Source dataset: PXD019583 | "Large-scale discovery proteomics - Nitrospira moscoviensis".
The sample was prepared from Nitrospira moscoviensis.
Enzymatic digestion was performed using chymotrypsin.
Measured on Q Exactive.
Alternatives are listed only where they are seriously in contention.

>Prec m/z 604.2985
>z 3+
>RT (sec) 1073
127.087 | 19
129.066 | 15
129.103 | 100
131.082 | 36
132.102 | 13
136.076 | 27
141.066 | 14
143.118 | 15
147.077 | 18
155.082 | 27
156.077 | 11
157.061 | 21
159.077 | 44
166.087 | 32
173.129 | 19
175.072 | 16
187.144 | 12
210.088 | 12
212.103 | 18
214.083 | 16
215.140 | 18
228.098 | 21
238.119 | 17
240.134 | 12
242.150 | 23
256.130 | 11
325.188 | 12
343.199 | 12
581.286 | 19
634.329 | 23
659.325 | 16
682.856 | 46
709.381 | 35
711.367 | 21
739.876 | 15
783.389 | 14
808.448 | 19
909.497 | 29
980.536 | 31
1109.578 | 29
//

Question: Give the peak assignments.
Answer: 166.087 y(1) +F, 581.286 y(5), 709.381 y(6) +K, 808.448 y(7) +V, 909.497 y(8) +T, 980.536 y(9) +A, 1109.578 y(10) +E, 634.329 y(12)++ +GT, 682.856 y(13)++ +P, 711.367 y(14)++ +G, 739.876 y(15)++ +G, 783.389 y(16)++ +S, 159.077 b(2) +AS, 141.066 b(2)-H2O, 228.098 b(3)-H2O, 131.082 a(2), 127.087 GP-CO internal, 129.066 GA internal, 147.077 SS-CO internal, 155.082 GP internal, 157.061 SS-H2O internal, 175.072 SS internal, 212.103 GGP internal, 238.119 PGT-H2O internal, 256.130 PGT internal

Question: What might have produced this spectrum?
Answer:
1. ASSSGGPGTEATVKMRGAF (99%)

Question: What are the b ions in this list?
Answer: b2.

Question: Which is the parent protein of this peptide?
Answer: Putative Vitamin B12 transporter BtuB (NITMOv2_1830, A0A0K2GBC1), residues 90 to 108.

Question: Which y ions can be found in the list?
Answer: y1, y5, y6, y7, y8, y9, y10, y12, y13, y14, y15 and y16.

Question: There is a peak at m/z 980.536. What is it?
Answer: Ion y(9) is the peak at m/z 980.536: the last 9 residues (ATVKMRGAF), charge 1+.